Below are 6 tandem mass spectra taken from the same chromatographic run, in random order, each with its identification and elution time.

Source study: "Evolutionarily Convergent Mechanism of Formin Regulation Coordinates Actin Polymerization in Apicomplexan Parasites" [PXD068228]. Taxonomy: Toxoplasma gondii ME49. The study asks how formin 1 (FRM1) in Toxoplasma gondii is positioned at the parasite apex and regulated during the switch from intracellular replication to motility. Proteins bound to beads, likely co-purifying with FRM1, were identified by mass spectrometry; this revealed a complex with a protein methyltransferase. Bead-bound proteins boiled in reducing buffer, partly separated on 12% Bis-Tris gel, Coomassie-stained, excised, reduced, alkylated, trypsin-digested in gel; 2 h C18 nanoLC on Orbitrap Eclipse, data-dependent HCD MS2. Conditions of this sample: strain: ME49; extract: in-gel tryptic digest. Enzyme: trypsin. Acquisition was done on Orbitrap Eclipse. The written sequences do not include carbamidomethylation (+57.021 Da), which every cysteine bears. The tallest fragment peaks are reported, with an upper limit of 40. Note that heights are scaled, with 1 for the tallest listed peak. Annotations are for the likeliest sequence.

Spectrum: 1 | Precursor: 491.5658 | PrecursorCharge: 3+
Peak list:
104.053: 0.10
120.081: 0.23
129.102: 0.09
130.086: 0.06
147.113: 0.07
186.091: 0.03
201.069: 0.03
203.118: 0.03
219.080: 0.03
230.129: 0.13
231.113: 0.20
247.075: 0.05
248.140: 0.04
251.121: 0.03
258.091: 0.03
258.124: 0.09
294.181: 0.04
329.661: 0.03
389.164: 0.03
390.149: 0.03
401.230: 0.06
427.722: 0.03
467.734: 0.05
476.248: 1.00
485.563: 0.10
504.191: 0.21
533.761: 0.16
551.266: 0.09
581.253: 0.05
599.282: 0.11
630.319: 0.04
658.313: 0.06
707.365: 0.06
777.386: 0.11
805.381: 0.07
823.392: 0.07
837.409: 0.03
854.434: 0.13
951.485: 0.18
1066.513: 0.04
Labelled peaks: {"147.113": "y1+ +K", "294.181": "y2+ +F", "551.266": "y4+ +PC", "707.365": "y5+ +R", "854.434": "y6+ +F", "427.722": "y6++", "951.485": "y7+ +P", "476.248": "y7++", "1066.513": "y8+ +D", "533.761": "y8++", "599.282": "y9++ +M", "129.102": "y1-H2O+", "130.086": "y1-NH3+", "837.409": "y6-NH3+", "467.734": "y7-NH3++", "258.124": "b2-H2O+", "389.164": "b3-H2O+", "390.149": "b3-NH3+", "504.191": "b4-H2O+", "581.253": "b9-H2O++", "248.140": "a2+", "485.563": "p-H2O+++", "219.080": "int MD-CO", "247.075": "int MD", "258.091": "int PC", "401.230": "int PFR", "658.313": "int PFRPC", "805.381": "int PFRPCF", "104.053": "imm(M)", "120.081": "imm(F)"}
Peptide call: QFMDPFRPCFK (confidence 0.99)
RT (min): 72.3

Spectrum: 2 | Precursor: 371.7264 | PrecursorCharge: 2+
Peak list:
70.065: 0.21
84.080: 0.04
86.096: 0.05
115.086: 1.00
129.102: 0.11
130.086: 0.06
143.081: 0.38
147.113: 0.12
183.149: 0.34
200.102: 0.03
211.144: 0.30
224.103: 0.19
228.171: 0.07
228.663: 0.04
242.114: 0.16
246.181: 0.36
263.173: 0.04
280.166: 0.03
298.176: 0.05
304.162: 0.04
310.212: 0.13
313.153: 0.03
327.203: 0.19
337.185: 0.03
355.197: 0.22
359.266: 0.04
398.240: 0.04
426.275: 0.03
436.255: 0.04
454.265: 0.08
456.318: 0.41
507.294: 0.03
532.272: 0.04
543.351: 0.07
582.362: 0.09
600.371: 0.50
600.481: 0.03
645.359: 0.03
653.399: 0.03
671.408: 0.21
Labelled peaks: {"147.113": "y1+ +K", "246.181": "y2+ +V", "359.266": "y3+ +I", "456.318": "y4+ +P", "228.663": "y4++", "543.351": "y5+ +S", "600.371": "y6+ +G", "671.408": "y7+ +A", "143.081": "b2+ +AA", "200.102": "b3+ +G", "129.102": "y1-H2O+", "130.086": "y1-NH3+", "228.171": "y2-H2O+", "263.173": "y5-H2O++", "582.362": "y6-H2O+", "653.399": "y7-H2O+", "327.203": "y7-H2O++", "115.086": "a2+", "183.149": "int PI-CO", "211.144": "int PI", "224.103": "int GSP-H2O", "242.114": "int GSP", "280.166": "int SPI-H2O", "298.176": "int SPI", "310.212": "int PIV", "313.153": "int AGSP", "355.197": "int GSPI", "70.065": "imm(P)", "84.080": "imm(K-NH3)", "86.096": "imm(L/I)"}
Peptide call: AAGSPIVK (confidence 0.99)
RT (min): 14.7

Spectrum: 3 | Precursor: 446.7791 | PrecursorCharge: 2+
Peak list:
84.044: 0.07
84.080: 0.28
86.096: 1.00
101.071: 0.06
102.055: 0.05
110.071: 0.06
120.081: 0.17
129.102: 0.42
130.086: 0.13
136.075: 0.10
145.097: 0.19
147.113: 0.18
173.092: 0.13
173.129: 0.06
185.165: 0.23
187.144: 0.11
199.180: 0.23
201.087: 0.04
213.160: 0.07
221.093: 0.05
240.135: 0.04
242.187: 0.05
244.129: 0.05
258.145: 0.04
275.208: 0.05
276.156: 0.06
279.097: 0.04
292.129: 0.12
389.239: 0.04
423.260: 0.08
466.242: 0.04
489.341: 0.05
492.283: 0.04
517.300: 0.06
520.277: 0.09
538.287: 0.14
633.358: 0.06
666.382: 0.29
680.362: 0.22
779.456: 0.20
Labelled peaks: {"147.113": "y1+ +K", "423.260": "y3+ +YL", "538.287": "y4+ +D", "666.382": "y5+ +K", "633.358": "b5+", "129.102": "y1-H2O+", "130.086": "y1-NH3+", "242.187": "y2-H2O+", "520.277": "y4-H2O+", "199.180": "a2+", "244.129": "int KD", "279.097": "int DY", "84.080": "imm(K-NH3)", "86.096": "imm(L/I)", "136.075": "imm(Y)"}
Peptide call: LLKDYLK (confidence 0.99)
RT (min): 32.7

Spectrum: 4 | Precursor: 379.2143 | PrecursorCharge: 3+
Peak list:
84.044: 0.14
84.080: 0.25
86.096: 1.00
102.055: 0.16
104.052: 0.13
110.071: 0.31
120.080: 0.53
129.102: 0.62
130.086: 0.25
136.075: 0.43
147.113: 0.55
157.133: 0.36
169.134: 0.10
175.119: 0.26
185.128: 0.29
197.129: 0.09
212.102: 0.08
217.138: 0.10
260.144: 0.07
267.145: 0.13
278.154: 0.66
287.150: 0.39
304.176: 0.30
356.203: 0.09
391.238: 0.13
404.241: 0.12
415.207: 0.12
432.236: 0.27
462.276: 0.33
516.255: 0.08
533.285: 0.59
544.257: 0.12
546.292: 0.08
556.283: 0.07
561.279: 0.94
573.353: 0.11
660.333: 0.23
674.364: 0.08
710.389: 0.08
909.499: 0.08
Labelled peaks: {"147.113": "y1+ +K", "278.154": "y2+ +M", "391.238": "y3+ +I", "462.276": "y4+ +A", "304.176": "b2+ +FR", "432.236": "b3+ +Q", "561.279": "b4+ +E", "674.364": "b5+ +I", "129.102": "y1-H2O+", "130.086": "y1-NH3+", "260.144": "y2-H2O+", "287.150": "b2-NH3+", "415.207": "b3-NH3+", "544.257": "b4-NH3+", "404.241": "a3+", "533.285": "a4+", "157.133": "int IA-CO", "185.128": "int IA", "84.044": "imm(E-H2O)", "84.080": "imm(K-NH3)", "86.096": "imm(L/I)", "102.055": "imm(E)", "104.052": "imm(M)", "120.080": "imm(F)"}
Peptide call: FRQEIAIMK (confidence 0.99)
RT (min): 37.2

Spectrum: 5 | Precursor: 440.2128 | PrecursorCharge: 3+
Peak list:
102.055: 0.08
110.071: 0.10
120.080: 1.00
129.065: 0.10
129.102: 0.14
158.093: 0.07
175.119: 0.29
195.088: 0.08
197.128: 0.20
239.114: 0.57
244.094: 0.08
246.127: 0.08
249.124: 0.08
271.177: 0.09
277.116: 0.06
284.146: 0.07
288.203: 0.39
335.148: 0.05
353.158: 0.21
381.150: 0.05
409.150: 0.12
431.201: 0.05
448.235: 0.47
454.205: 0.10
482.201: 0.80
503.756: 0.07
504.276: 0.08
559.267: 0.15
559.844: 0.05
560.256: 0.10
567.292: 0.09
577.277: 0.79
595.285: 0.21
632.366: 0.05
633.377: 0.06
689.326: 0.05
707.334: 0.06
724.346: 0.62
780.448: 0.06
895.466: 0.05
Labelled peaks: {"175.119": "y1+ +R", "288.203": "y2+ +L", "448.235": "y3+ +C", "577.277": "y4+ +E", "724.346": "y5+ +F", "239.114": "b2+ +TH", "353.158": "b3+ +N", "482.201": "b4+ +E", "595.285": "b5+ +I", "158.093": "y1-NH3+", "271.177": "y2-NH3+", "559.267": "y4-H2O+", "560.256": "y4-NH3+", "335.148": "b3-H2O+", "454.205": "a4+", "567.292": "a5+", "244.094": "int NE", "381.150": "int HNE", "102.055": "imm(E)", "110.071": "imm(H)", "120.080": "imm(F)"}
Peptide call: THNEIFECLR (confidence 0.99)
RT (min): 44.0

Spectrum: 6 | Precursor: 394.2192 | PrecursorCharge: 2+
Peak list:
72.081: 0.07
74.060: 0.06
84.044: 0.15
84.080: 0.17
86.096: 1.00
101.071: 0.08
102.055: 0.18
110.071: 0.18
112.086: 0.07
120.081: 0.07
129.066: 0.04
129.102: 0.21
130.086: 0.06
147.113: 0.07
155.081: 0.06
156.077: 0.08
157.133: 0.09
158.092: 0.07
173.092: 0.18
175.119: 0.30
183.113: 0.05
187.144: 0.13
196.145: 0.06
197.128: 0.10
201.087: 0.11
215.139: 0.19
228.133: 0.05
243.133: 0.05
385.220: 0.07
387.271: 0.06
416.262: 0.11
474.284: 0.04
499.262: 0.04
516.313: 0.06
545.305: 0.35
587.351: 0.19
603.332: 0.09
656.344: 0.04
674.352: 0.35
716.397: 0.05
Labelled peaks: {"175.119": "y1+ +R", "387.271": "y3+ +LV", "516.313": "y4+ +E", "587.351": "y5+ +A", "716.397": "y6+ +E", "201.087": "b2+ +AE", "158.092": "y1-NH3+", "173.092": "a2+", "215.139": "int EL-CO", "243.133": "int EL", "72.081": "imm(V)", "84.044": "imm(E-H2O)", "86.096": "imm(L/I)", "102.055": "imm(E)", "112.086": "imm(R-NH3)"}
Peptide call: AEAELVR (confidence 0.99)
RT (min): 16.8